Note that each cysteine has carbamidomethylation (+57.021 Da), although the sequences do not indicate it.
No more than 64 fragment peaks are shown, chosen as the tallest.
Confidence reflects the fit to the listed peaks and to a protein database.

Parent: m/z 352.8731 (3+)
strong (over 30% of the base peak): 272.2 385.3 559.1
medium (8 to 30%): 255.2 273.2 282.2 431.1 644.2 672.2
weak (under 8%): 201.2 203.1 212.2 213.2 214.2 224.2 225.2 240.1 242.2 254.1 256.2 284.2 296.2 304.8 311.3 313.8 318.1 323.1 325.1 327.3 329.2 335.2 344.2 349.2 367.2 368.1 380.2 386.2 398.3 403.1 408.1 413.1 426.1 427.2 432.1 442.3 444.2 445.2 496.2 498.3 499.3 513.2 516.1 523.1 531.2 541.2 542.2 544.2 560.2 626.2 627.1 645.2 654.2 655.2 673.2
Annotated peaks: 242.2 b2; 254.1 y2-18; 255.2 y2-17; 272.2 y2; 329.2 b3; 367.2 y3-18; 385.3 y3; 386.2 y3 isotope; 444.2 b4; 445.2 b4 isotope; 498.3 y4; 499.3 y4 isotope; 541.2 b5-18; 559.1 b5; 560.2 b5 isotope; 672.2 b6; 673.2 b6 isotope
Best hit: KLSDDLLPR
Confidence in the match: 0.99
Mods: none; Molecular formula: C46H81N13O15; Calculated mass: 1055.5975 Da; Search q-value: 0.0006; Protein: Sulfite reductase [NADPH] hemoprotein beta-component (cysI, O32213); Protein positions: 173-181; Species: Bacillus subtilis

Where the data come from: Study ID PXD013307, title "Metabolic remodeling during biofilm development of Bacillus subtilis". Organism of origin: Bacillus subtilis subsp. subtilis NCIB 3610 = ATCC 6051 = DSM 10. Recorded for this sample: strain: NCIB 3610; material: pellicle biofilm cells; time: 32 h. Protein cleavage by trypsin. The method of fragmentation was HCD. Fragments were measured at unit resolution, so match them within 0.5 m/z.